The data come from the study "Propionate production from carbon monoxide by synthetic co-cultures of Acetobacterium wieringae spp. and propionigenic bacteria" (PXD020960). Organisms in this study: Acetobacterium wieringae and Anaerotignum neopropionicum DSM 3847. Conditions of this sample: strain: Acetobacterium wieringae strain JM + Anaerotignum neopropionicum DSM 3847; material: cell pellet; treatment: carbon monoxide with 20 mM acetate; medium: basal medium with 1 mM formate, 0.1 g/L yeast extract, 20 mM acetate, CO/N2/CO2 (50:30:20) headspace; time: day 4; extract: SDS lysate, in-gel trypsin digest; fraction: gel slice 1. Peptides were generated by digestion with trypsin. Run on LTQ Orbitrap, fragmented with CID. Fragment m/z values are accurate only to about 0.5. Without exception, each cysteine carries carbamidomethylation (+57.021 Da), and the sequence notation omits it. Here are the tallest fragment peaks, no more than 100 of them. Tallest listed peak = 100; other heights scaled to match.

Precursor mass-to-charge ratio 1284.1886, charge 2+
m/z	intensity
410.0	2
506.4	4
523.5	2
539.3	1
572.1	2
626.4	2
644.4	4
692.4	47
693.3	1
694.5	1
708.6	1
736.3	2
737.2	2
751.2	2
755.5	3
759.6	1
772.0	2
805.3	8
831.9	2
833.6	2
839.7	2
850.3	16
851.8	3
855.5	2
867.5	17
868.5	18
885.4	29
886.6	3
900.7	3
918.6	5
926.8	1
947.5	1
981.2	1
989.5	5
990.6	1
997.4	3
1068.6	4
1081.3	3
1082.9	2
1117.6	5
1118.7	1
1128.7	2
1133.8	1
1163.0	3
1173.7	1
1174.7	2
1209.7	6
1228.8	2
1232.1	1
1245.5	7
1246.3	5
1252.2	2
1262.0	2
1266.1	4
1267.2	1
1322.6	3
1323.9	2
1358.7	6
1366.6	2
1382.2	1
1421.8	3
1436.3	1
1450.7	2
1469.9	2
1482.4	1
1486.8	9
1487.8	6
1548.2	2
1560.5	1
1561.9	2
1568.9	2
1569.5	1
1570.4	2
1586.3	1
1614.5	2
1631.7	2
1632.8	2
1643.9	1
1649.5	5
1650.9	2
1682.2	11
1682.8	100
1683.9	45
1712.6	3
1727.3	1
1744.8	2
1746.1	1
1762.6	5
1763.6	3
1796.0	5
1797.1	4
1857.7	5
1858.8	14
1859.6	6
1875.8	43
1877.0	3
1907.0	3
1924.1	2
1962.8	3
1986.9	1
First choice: TNVTIDQIPVQLQQALISVEDSR 0.99
Modified residues: none; Theoretical neutral mass: 2566.3602 Da; Precursor error: +0.9 ppm; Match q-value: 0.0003; Source protein: Penicillin-binding protein 1A (pbpF, A0A1F2PIV6); Residues: 78-100; Taxon: Acetobacterium wieringae; Order not fixed by the main ion series: T1-D6, P9-V10, S18-V19, E20-R23
Fragment ions: 506.4 (y4) | 644.4 (b6) | 692.4 (y6) | 693.3 (y6 isotope) | 755.5 (b7-NH3) | 805.3 (y7) | 867.5 (b8-H2O) | 868.5 (b8-NH3) | 885.4 (b8) | 918.6 (y8) | 989.5 (y9) | 990.6 (y9 isotope) | 1117.6 (y10) | 1118.7 (y10 isotope) | 1209.7 (b11) | 1245.5 (y11) | 1246.3 (y11 isotope) | 1322.6 (b12) | 1358.7 (y12) | 1450.7 (b13) | 1486.8 (y13) | 1487.8 (y13 isotope) | 1568.9 (y14-NH3) | 1632.8 (b15-NH3) | 1682.8 (y15) | 1683.9 (y15 isotope) | 1744.8 (b16-H2O) | 1796.0 (y16) | 1797.1 (y16 isotope) | 1858.8 (b17-NH3) | 1875.8 (b17) | 1877.0 (b17 isotope) | 1907.0 (y17-NH3)